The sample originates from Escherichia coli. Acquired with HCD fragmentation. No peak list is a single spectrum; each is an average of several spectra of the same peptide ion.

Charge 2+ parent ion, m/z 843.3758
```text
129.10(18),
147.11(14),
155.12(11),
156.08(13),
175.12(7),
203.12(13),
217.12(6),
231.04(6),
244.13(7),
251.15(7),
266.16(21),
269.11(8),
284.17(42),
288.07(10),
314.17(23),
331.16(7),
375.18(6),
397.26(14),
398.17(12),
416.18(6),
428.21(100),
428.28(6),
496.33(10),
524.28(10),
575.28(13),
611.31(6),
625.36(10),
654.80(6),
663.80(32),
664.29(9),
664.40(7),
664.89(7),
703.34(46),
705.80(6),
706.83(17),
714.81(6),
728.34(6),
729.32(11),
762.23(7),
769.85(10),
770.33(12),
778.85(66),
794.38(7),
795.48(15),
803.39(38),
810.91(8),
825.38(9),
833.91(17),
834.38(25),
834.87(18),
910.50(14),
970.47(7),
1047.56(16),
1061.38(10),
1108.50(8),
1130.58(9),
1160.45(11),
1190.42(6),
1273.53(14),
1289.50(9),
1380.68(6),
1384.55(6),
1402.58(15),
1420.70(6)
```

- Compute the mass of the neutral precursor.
  Neutral mass: 1684.737 Da; formula: (m/z − 1.00728) × 2.

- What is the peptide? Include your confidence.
  VMC[+305.0682]HDAVEVLHK (prob. 99%)

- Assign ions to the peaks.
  {"129.10": "y1-H2O", "147.11": "y1", "203.12": "a2", "266.16": "y2-H2O", "284.17": "y2", "397.26": "y3", "496.33": "y4", "524.28": "y9++", "625.36": "y5", "770.33": "b11++", "795.48": "y7", "834.87": "prec-NH3++", "910.50": "y8", "1047.56": "y9", "1061.38": "b7", "1190.42": "b8", "1289.50": "b9", "1402.58": "b10"}

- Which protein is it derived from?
  tRNA (guanine-N(7)-)-methyltransferase (trmB, P0A8I5), residues 117 to 128.

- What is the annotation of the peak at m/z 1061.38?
  m/z 1061.38 = b7; the first 7 residues (VMCHDAV), charge 1+.

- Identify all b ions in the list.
  b7, b8, b9, b10 and b11.

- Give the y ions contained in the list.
  y1, y2, y3, y4, y5, y7, y8 and y9.